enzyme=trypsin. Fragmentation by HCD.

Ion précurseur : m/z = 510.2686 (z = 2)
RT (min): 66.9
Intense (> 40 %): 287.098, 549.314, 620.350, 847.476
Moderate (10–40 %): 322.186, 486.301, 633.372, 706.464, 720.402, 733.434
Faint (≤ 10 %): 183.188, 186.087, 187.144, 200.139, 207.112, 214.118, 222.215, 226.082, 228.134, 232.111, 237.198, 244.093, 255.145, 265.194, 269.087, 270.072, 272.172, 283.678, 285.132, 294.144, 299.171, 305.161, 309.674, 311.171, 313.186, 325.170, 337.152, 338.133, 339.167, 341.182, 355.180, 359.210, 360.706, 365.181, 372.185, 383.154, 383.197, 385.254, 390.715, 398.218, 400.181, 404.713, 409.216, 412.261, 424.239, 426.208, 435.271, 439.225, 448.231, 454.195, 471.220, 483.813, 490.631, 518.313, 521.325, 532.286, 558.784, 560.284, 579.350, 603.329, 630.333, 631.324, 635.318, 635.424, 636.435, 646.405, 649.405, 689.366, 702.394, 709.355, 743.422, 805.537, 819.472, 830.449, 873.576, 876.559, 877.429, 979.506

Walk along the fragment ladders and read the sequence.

Precursor: m/z 510.2686; charge: 2+; neutral mass: 1018.523 Da.

Beginning at water plus a proton (19.018), read the y ions from the C-terminus:
y2 322.186: +303.168 = a gap that may be F + R (this step gives no order)
y3 435.271: +113.085 = L/I
y4 549.314: +114.043 = N
y5 620.350: +71.036 = A
y6 733.434: +113.084 = L/I
y7 847.476: +114.042 = N
MH+ exceeds the last y ion by 172.05, corresponding to a gap that may be D + G (this step gives no order)

b series read N-terminus first; origin at a proton (1.007):
b 287.098: +286.091 = residues left unassigned
b 400.181: +113.083 = L/I
b 471.220: +71.039 = A

Together the steps give (172.05 Da)NLANL(303.168 Da), with each open stretch written as its mass. Mass does not tell L from I, so L stands for either.

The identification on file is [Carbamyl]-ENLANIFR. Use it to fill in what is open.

172.05: [Carbamyl]-E, 172.048 by calculation
303.168: FR, 303.170 by calculation
Peptide mass: 1018.520 Da (calculated).

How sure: very high, 99%
Annotation: 186.09 (internal AN) | 200.14 (internal NL-CO) | 228.13 (internal NL) | 269.09 (b2-H2O) | 270.07 (b2-NH3) | 287.10 (b2) | 299.17 (internal NLA) | 305.16 (y2-NH3) | 322.19 (y2) | 372.19 (a3) | 383.15 (b3-NH3) | 400.18 (b3) | 424.24 (y7++) | 435.27 (y3) | 454.20 (b4-NH3) | 471.22 (b4) | 532.29 (y4-NH3) | 549.31 (y4) | 603.33 (y5-NH3) | 620.35 (y5) | 733.43 (y6) | 830.45 (y7-NH3) | 847.48 (y7)